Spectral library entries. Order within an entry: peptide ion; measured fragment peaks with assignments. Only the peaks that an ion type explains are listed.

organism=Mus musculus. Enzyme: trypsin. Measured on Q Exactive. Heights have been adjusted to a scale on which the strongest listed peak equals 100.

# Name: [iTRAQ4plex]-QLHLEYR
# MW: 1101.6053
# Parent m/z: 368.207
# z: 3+
# Ion m/z	Height %	ion
102.055	2	Imm-E
110.071	100	Imm-H
112.087	4	Imm-R-NH3
136.076	23	Imm-Y
145.108	16	cleaved tag
157.109	1	y1-H2O
158.092	22	y1-NH3
175.119	37	y1
215.139	6	int(LE-CO)
223.155	6	int(LH-CO)
243.134	6	int(LE)
245.173	12	a1
251.150	4	int(LH)
262.159	4	b3++
265.118	10	int(EY-CO)
273.168	52	b1
275.102	2	int(EY-H2O)
293.113	2	int(EY)
321.155	16	y2-NH3
338.182	46	y2
358.257	4	a2
359.184	1	y5++
386.252	15	b2
449.214	7	y3-H2O
450.194	3	y3-NH3
467.225	20	y3
495.316	7	a3
523.311	5	b3
563.282	1	y4-NH3
580.309	19	y4
717.368	3	y5
Est. probability: 0.99

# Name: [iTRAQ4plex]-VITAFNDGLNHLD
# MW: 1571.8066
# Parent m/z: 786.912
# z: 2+
# Ion m/z	Height %	ion
110.071	100	Imm-H
120.081	26	Imm-F
145.109	84	cleaved tag
216.183	19	a1
229.118	9	y2-H2O
244.178	65	b1
357.262	29	b2
365.193	11	int(LNH)
384.187	19	y3
440.300	34	b3-H2O
458.309	25	b3
498.233	12	y4
511.337	19	b4-H2O
529.347	37	b4
600.268	7	y11-NH3++
648.419	7	a5
668.336	9	y6
676.416	12	b5
790.458	7	b6
905.486	15	b7
962.509	21	b8
Est. probability: 0.99

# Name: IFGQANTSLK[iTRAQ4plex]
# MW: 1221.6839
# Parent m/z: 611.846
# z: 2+
# Ion m/z	Height %	ion
101.071	8	Imm-Q
120.081	50	Imm-F
145.109	27	cleaved tag
233.165	52	a2
257.124	8	int(GQA)
261.159	19	b2
291.215	100	y1
333.156	12	int(FGQ)
404.299	36	y2
491.331	40	y3
592.377	27	y4
689.397	11	y5-NH3
706.423	26	y5
777.459	31	y6
945.514	7	y8-NH3
962.540	25	y8
Est. probability: 0.99

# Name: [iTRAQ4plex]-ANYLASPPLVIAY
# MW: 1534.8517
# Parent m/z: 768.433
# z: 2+
# Ion m/z	Height %	ion
136.076	22	Imm-Y
145.109	19	cleaved tag
182.081	17	y1
253.118	14	y2
308.197	14	int(PPL)
330.193	8	b2
407.266	15	int(PPLV)
465.259	24	a3
493.254	48	b3
578.345	8	a4
606.338	50	b4
677.374	52	b5
746.397	100	b6-H2O
764.407	83	b6
1071.592	10	b9
Est. probability: 0.99

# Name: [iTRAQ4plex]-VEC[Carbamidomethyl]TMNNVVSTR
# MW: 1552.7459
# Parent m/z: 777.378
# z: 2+
# Ion m/z	Height %	ion
112.087	16	Imm-R-NH3
145.109	88	cleaved tag
158.092	34	y1-NH3
175.119	100	y1
216.182	26	a1
244.177	23	b1
259.140	16	y2-NH3
313.186	12	int(NVV)
328.161	11	int(NNV)
345.225	16	a2
363.199	17	y3
373.219	49	b2
462.267	10	y4
533.252	11	b3
616.289	13	b4-H2O
634.301	10	b4
747.327	9	b5-H2O
789.419	12	y7
879.377	9	b6
920.460	14	y8
993.430	12	b7
1021.510	14	y9
1181.540	15	y10
1310.591	26	y11
Est. probability: 0.99

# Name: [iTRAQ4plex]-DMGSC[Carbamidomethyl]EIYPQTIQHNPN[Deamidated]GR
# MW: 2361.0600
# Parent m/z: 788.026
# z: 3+
# Ion m/z	Height %	ion
110.071	30	Imm-H
133.043	10	Imm-C(cam)
136.076	62	Imm-Y
145.108	28	cleaved tag
158.093	12	y1-NH3
175.119	29	y1
226.118	20	int(PQ)
232.140	84	y2
252.109	12	int(HN)
260.136	19	b1
309.155	14	int(PQT-H2O)
327.166	14	int(PQT)
347.167	19	y3
391.177	9	b2
427.193	7	y4-NH3
444.220	27	y4
448.199	15	b3
517.219	15	b4-H2O
535.231	18	b4
558.259	7	y5
667.265	12	a5
677.251	9	b5-H2O
695.265	17	b5
695.316	16	y6
796.309	23	a6
823.382	8	y7
824.304	100	b6
909.391	8	a7
936.472	8	y8
937.387	34	b7
1037.510	10	y9
1100.449	12	b8
1262.624	14	y11
Est. probability: 0.99